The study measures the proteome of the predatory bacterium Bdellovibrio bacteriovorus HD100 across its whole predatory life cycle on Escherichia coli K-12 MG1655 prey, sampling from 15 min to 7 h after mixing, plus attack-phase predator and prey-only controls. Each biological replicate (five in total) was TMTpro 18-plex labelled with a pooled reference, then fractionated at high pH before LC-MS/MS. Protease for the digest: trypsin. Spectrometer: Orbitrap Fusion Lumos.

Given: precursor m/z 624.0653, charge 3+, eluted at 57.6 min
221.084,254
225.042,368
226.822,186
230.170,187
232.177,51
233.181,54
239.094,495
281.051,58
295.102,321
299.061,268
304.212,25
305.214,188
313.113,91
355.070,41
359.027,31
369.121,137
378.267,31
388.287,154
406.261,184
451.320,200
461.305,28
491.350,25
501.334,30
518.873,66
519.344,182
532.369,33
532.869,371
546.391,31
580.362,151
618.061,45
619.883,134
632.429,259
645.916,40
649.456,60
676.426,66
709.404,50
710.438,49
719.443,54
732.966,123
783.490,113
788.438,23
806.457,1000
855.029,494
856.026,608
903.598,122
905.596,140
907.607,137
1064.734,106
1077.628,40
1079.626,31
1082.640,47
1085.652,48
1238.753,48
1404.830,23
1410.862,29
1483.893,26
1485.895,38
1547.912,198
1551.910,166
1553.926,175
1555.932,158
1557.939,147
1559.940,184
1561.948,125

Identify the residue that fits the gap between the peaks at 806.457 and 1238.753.
Taking the difference yields 432.296, in agreement with lysine (K) with a TMTpro tag, residue mass 432.302.

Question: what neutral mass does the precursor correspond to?
M = (m/z − 1.00728) × 3 = 1869.174 Da.

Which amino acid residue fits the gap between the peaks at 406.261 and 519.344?
Delta = 113.083; match: leucine or isoleucine (L/I) (residue mass 113.084).

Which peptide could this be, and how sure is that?
(+304.21)-TLLK(+304.21)PEEK(+304.21)
Reliability: near certain, 99%

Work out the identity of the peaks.
305.214  tag ion
378.267  a1
406.261  b1
451.320  y1
491.350  a2
501.334  b2-H2O
519.344  b2
532.869  b4^2
580.362  y2
618.061  parent-H2O^3
619.883  y5^2
632.429  b3
645.916  b6^2
676.426  y6^2
709.404  y3
710.438  b7^2
732.966  y7^2
806.457  y4
1064.734  b4
1238.753  y5

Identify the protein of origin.
Putative lipoprotein (Bd0296, Q6MR05), residues 591 to 598.

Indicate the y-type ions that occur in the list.
y1, y2, y3, y4, y5, y6 and y7.